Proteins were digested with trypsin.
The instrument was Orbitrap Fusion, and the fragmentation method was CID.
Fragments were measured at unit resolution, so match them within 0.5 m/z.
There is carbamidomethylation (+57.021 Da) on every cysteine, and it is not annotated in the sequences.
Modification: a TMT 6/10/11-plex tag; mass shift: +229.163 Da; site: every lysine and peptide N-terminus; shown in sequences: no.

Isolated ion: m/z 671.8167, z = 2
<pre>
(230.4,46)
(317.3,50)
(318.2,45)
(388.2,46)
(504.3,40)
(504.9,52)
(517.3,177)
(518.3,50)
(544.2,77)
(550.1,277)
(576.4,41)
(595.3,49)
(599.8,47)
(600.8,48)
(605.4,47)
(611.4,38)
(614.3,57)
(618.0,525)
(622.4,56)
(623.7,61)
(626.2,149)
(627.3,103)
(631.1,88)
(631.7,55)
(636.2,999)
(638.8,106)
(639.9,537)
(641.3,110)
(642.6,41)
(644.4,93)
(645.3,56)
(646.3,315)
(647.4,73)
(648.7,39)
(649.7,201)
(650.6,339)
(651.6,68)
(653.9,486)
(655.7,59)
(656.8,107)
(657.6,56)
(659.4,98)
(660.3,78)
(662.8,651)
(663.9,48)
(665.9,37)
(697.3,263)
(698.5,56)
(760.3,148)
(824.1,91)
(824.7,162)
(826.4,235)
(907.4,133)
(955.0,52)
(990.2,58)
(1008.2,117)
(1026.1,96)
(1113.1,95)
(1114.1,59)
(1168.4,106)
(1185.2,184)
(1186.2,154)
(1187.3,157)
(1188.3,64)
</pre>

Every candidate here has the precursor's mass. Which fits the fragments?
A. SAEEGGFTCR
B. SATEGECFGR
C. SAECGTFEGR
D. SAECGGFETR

A
b and y ions matched: 13 for A, 6 for B, 8 for C and 8 for D.

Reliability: 99%
Ions assigned: 388.2 b2 | 517.3 b3 | 518.3 b3 M+1 | 639.9 y5 | 646.3 b4 | 647.4 b4 M+1 | 662.8 prec-H2O^2+ | 697.3 y6 | 760.3 b6 | 826.4 y7 | 907.4 b7 | 1008.2 b8 or y9-H2O | 1168.4 b9